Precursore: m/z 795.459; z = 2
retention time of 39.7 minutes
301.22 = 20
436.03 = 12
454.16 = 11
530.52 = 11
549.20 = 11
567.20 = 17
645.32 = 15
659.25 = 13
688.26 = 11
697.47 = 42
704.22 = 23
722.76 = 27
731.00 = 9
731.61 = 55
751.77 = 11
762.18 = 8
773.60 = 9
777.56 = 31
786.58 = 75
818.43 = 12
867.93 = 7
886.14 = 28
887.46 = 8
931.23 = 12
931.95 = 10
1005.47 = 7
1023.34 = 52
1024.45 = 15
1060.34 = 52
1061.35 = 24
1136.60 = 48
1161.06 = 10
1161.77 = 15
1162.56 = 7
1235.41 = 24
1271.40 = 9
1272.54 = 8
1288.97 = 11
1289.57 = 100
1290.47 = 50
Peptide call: PVGTVIHNIETKPGK (near certain)
Modified residues: none; Elemental formula: C71H120N20O21; Explained intensity: 73%; Backbone bonds with an ion: 9 of 14; Protein: Large ribosomal subunit protein uL2 (rplB, A0A2T5IPC1); Location: 136-150; Protein's organism: Trichococcus patagoniensis; Measured neutral mass: 1588.903 Da; Order not shown by the fragments: P1-V2, G3-T4, T11-K12, P13-K15
What each peak is:
m/z 1289.57: b12
m/z 786.58: precursor-H2O++
m/z 1060.34: b10
m/z 1023.34: y9
m/z 1290.47: b12 isotope
m/z 1136.60: y10
m/z 697.47: y13++
m/z 886.14: y8
m/z 1061.35: b10 isotope
m/z 1235.41: y11
m/z 704.22: b7
m/z 301.22: y3
m/z 567.20: b6
m/z 1024.45: y9 isotope
m/z 645.32: b12++
m/z 659.25: y6
m/z 931.23: b9
m/z 818.43: b8
m/z 436.03: b5-H2O
m/z 454.16: b5
m/z 549.20: b6-H2O
m/z 688.26: y13-H2O++
m/z 1005.47: y9-H2O

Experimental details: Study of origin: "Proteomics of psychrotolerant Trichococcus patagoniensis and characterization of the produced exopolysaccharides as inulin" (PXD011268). The material is from Trichococcus patagoniensis. Recorded for this sample: strain: DSM 18806T; material: cells; treatment: growth at 0 °C; extract: French press lysate, in-gel tryptic digest; fraction: gel slice c. Cleaved with trypsin. The instrument was LTQ Orbitrap, and the fragmentation method was CID. Low-resolution MS/MS; allow 0.5 m/z on fragment masses.